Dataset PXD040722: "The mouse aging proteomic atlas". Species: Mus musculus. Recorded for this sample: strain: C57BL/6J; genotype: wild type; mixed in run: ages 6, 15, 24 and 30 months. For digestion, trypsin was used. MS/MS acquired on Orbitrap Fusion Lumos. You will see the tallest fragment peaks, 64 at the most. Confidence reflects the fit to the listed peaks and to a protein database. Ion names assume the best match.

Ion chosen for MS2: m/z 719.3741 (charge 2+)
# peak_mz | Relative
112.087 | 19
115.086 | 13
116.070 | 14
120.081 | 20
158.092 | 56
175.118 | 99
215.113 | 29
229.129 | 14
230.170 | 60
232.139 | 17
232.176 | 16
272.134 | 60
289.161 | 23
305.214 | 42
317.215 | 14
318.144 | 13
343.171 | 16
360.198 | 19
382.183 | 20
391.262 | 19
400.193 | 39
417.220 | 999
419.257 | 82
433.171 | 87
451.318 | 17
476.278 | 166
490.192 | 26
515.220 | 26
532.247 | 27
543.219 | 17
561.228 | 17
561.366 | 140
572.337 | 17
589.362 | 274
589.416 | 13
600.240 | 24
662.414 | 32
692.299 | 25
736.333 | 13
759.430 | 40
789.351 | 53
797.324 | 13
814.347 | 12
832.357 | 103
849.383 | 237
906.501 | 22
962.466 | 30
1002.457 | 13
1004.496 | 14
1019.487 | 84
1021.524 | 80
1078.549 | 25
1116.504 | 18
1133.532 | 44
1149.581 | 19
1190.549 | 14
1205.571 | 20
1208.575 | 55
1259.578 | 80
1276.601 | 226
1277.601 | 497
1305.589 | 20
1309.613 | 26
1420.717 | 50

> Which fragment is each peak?
175.118 y1+ +R
232.139 y2+ +G
289.161 y3+ +G
360.198 y4+ +A
417.220 y5+ +G
532.247 y6+ +D
736.333 y8+ +GF
849.383 y9+ +P(+15.99)
962.466 y10+ +L
1019.487 y11+ +G
419.257 b1+ +(+304.21)-N
476.278 b2+ +G
589.362 b3+ +L
759.430 b5+ +P(+15.99)G
906.501 b6+ +F
1021.524 b7+ +D
1078.549 b8+ +G
1149.581 b9+ +A
158.092 y1-NH3+
215.113 y2-NH3+
272.134 y3-NH3+
343.171 y4-NH3+
400.193 y5-NH3+
515.220 y6-NH3+
832.357 y9-NH3+
1002.457 y11-NH3+
572.337 b3-NH3+
1004.496 b7-NH3+
391.262 a1+
561.366 a3+
318.144 int P(+15.99)GF
433.171 int P(+15.99)GFD
490.192 int P(+15.99)GFDG
561.228 int P(+15.99)GFDGA
112.087 imm R-NH3
120.081 imm F
305.214 whole tag

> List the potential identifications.
- (+304.21)-NGLP(+15.99)GFDGAGGR - 0.90

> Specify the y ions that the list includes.
y1, y2, y3, y4, y5, y6, y8, y9, y10 and y11.